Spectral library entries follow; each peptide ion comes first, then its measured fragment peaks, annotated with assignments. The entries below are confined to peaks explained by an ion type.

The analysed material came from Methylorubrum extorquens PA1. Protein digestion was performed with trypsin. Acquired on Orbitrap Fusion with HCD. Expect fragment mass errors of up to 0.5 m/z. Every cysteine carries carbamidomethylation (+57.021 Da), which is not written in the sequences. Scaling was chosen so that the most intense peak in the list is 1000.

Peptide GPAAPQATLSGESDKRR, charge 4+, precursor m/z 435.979
MZ=155.1 | int=222 | assignment=b2
MZ=158.0 | int=269 | assignment=y1-NH3
MZ=175.1 | int=1000 | assignment=y1
MZ=226.1 | int=330 | assignment=b3
MZ=297.2 | int=425 | assignment=b4
MZ=331.4 | int=413 | assignment=y2 or y5²⁺
MZ=459.1 | int=383 | assignment=y3
MZ=467.8 | int=397 | assignment=y8²⁺
MZ=524.6 | int=505 | assignment=y9²⁺
MZ=674.6 | int=312 | assignment=y12²⁺
ID confidence: 0.99

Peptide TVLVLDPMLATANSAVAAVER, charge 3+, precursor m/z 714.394
MZ=173.1 | int=1000 | assignment=a2
MZ=201.1 | int=654 | assignment=b2
MZ=314.3 | int=676 | assignment=b3
MZ=358.5 | int=107 | assignment=y7²⁺
MZ=413.5 | int=194 | assignment=b4
MZ=527.5 | int=286 | assignment=b10²⁺
MZ=545.3 | int=740 | assignment=y5
MZ=546.3 | int=196 | assignment=y5+i
MZ=641.5 | int=136 | assignment=b6
MZ=644.6 | int=448 | assignment=y6
MZ=751.1 | int=235 | assignment=y15²⁺
MZ=802.5 | int=188 | assignment=y8
MZ=870.3 | int=182 | assignment=b18²⁺
MZ=916.5 | int=201 | assignment=y9
MZ=1088.8 | int=100 | assignment=y11
MZ=1159.6 | int=121 | assignment=y12
ID confidence: 0.99

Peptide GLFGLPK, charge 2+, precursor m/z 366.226
MZ=120.1 | int=500 | assignment=Imm-F
MZ=129.1 | int=133 | assignment=y1-H2O
MZ=143.1 | int=1000 | assignment=a2
MZ=147.0 | int=144 | assignment=y1
MZ=171.0 | int=99 | assignment=b2
MZ=226.2 | int=188 | assignment=y2-H2O
MZ=244.1 | int=900 | assignment=y2
MZ=318.0 | int=42 | assignment=b3
MZ=414.3 | int=225 | assignment=y4
MZ=415.4 | int=63 | assignment=y4+i
MZ=561.4 | int=302 | assignment=y5
MZ=562.4 | int=123 | assignment=y5+i
ID confidence: 0.99

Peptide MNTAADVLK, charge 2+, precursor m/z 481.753
MZ=147.1 | int=572 | assignment=y1
MZ=246.1 | int=709 | assignment=b2
MZ=260.3 | int=398 | assignment=y2
MZ=329.2 | int=365 | assignment=b3-H2O
MZ=347.3 | int=220 | assignment=b3
MZ=359.2 | int=399 | assignment=y3
MZ=472.9 | int=289 | assignment=p-H2O²⁺
MZ=474.4 | int=218 | assignment=y4
MZ=545.5 | int=836 | assignment=y5
MZ=616.6 | int=747 | assignment=y6
MZ=717.6 | int=1000 | assignment=y7
MZ=718.7 | int=183 | assignment=y7+i
MZ=831.7 | int=318 | assignment=y8
ID confidence: 0.99

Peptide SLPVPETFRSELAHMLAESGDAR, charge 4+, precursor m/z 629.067
MZ=173.1 | int=391 | assignment=a2
MZ=201.1 | int=111 | assignment=b2
MZ=246.1 | int=150 | assignment=y2
MZ=544.1 | int=55 | assignment=y10²⁺
MZ=634.5 | int=51 | assignment=y6
MZ=635.6 | int=13 | assignment=y6+i
MZ=705.5 | int=61 | assignment=y7
MZ=706.7 | int=1000 | assignment=y19³⁺
MZ=772.1 | int=139 | assignment=y21³⁺
MZ=818.5 | int=81 | assignment=y8
MZ=819.5 | int=24 | assignment=y8+i
MZ=905.4 | int=29 | assignment=b16²⁺
MZ=937.2 | int=104 | assignment=y17-H2O²⁺
MZ=949.5 | int=38 | assignment=y9
MZ=950.3 | int=15 | assignment=y9+i
MZ=1059.4 | int=178 | assignment=y19²⁺
ID confidence: 0.99